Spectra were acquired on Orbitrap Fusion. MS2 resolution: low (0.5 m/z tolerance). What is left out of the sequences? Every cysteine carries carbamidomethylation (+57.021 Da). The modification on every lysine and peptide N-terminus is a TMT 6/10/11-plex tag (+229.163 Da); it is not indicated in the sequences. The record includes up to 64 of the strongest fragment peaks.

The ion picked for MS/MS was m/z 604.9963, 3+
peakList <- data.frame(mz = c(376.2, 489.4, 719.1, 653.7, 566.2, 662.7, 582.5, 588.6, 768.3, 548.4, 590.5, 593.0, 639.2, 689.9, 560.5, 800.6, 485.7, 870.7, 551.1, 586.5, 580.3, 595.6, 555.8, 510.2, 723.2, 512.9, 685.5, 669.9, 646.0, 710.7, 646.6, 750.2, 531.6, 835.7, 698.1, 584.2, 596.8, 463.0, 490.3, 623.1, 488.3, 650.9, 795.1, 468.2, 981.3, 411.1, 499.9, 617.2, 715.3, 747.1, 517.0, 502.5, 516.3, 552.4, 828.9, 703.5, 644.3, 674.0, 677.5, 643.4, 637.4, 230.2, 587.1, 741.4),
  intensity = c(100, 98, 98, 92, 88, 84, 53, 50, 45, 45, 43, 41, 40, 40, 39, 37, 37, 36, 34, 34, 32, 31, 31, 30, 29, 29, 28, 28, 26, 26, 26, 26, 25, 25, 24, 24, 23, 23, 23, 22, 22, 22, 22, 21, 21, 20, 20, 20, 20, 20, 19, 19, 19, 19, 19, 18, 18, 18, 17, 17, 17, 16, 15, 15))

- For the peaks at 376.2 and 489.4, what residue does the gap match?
  Subtraction gives 113.2, which matches the residue mass of leucine or isoleucine (L/I) (113.1).

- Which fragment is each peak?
  376.2 = y1 | 489.4 = y2 | 490.3 = y2 iso1 | 510.2 = y7++ | 555.8 = b8++ | 566.2 = y8++ | 662.7 = b10++ | 685.5 = y4-H2O | 703.5 = y4 | 981.3 = b7

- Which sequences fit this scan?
  * DLS[+79.9663]GLDAETLLK - strong, 95%

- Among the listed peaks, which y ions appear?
  y1, y2, y4, y7 and y8.

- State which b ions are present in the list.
  b7, b8 and b10.

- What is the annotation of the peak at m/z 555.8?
  The ion observed at m/z 555.8 is b8++. It represents the first 8 residues (DLSGLDAE), charge 2+.